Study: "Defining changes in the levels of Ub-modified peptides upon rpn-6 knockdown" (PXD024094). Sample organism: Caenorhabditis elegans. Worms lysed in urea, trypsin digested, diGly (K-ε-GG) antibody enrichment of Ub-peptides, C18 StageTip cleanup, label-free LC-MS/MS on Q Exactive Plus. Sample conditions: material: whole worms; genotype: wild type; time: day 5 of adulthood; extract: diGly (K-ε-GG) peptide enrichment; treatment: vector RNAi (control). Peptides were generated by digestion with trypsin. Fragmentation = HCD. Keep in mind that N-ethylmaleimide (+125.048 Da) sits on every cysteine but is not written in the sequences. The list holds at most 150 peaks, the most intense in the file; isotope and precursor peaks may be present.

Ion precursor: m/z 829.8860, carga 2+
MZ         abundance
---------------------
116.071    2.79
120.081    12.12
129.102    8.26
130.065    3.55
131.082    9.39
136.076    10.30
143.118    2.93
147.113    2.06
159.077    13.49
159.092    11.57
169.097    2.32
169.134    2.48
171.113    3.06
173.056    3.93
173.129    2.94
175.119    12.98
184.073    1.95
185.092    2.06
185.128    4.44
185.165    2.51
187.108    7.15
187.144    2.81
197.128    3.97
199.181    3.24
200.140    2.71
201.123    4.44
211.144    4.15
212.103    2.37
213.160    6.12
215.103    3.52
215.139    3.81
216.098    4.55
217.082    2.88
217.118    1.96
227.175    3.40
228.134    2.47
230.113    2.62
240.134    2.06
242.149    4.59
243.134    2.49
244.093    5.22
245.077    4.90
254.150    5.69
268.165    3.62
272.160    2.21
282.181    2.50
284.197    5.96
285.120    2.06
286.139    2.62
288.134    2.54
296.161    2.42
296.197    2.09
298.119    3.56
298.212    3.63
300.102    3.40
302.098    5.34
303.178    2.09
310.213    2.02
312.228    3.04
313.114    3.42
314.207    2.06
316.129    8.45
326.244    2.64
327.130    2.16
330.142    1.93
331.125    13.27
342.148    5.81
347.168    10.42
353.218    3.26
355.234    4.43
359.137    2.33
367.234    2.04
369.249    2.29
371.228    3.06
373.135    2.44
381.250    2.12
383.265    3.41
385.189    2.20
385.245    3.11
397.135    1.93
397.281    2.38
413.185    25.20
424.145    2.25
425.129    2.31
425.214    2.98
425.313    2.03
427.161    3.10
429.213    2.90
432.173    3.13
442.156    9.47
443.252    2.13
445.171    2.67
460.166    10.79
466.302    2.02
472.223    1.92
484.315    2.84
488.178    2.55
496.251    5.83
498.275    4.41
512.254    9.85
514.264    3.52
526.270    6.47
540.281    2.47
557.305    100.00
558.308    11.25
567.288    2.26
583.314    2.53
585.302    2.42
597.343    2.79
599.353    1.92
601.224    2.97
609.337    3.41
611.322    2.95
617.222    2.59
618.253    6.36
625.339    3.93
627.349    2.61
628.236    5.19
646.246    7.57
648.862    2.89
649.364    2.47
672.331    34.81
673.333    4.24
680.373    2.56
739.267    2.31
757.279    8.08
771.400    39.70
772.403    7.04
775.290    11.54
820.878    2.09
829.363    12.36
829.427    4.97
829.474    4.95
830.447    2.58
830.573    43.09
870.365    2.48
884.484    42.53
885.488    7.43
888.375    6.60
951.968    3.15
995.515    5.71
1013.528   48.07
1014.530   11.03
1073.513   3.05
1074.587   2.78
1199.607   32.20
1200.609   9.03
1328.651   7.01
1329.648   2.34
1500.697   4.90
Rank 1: SAGDEWEIVDPIGDR [0.99]
Modified residues: none; Molecular formula: C71H107N19O27; Error: -0.6 ppm; Precursor neutral mass: 1657.757 Da; Cleavage: one end was not made by the enzyme; Stretches of unproven order: S1-A2, P11-I12, G13-D14
Ions assigned:
  175.119 y1
  347.168 y3
  557.305 y5
  672.331 y6
  771.400 y7
  884.484 y8
  1013.528 y9
  1199.607 y10
  1328.651 y11
  1500.697 y13
  159.077 b2
  216.098 b3
  331.125 b4
  460.166 b5
  646.246 b6
  775.290 b7
  888.375 b8
  330.142 y3-NH3
  540.281 y5-NH3
  995.515 y9-H2O
  313.114 b4-H2O
  442.156 b5-H2O
  628.236 b6-H2O
  757.279 b7-H2O
  870.365 b8-H2O
  131.082 a2
  432.173 a5
  618.253 a6
  820.878 precursor-H2O(2+)
  143.118 internal-IG-CO
  171.113 internal-IG
  173.056 internal-GD
  185.165 internal-IV-CO
  187.108 internal-VD-CO
  211.144 internal-PI
  213.160 internal-IV
  215.103 internal-VD
  215.139 internal-EI-CO
  217.082 internal-DE-CO
  243.134 internal-EI
  244.093 internal-AGD
  245.077 internal-DE
  268.165 internal-PIG
  286.139 internal-IGD
  288.134 internal-EW-CO
  298.119 internal-EW-H2O
  302.098 internal-GDE
  316.129 internal-EW
  373.135 internal-AGDE
  427.161 internal-EWE-H2O
  429.213 internal-WEI
  445.171 internal-EWE
  488.178 internal-GDEW
  159.092 immonium W
  558.308 y5 iso1
  673.333 y6 iso1
  772.403 y7 iso1
  885.488 y8 iso1
  1014.530 y9 iso1
  1200.609 y10 iso1
  1329.648 y11 iso1